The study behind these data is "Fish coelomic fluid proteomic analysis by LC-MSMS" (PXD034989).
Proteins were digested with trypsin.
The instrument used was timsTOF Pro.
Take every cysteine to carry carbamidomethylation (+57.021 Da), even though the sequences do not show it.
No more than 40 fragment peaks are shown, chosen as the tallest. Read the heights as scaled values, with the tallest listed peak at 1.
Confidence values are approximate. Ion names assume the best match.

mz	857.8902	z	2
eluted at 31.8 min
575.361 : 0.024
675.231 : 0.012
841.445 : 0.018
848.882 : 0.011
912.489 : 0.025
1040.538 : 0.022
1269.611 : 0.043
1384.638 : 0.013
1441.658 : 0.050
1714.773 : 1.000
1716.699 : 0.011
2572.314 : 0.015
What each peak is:
y(7) 841.445
y(8) +A 912.489
y(10) +GA 1040.538
y(13) +GGD 1269.611
y(14) +D 1384.638
y(15) +G 1441.658
b(7) 675.231
p-H2O 2+ 848.882
p 1714.773
Possible identities:
* SWGDGGDGAAHETIVSR [high]
Mods: none
Theoretical neutral mass: 1713.7707 Da
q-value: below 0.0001